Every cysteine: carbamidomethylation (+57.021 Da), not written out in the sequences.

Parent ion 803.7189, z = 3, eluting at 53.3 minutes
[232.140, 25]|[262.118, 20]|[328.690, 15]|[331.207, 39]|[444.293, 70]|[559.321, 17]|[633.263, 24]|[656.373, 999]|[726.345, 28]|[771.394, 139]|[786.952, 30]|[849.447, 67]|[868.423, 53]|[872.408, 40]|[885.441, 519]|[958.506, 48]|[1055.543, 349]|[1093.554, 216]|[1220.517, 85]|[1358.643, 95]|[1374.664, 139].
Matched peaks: y2 +GR at 232.140, y3 +V at 331.207, y4 +I at 444.293, y5 +D at 559.321, y6 +P at 656.373, y6++ at 328.690, y7 +D at 771.394, y8 +N at 885.441, y10 +GL at 1055.543, y13 +GFD at 1374.664, b2 +FN at 262.118, y8-NH3 at 868.423, b6-NH3 at 633.263
Proposed peptide: FNYGPAGQSIGFDGLNDPDIVGR
How sure: probable, 90%
Lower-ranked matches: none found
PTMs: none
Molecular formula: C107H157N29O35
Precursor mass error: -2.0 ppm
Intensity explained: 80%
Bonds covered: 10 of 22
Neutral mass: 2408.135 Da

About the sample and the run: The digestion used trypsin. Acquisition instrument: Q Exactive.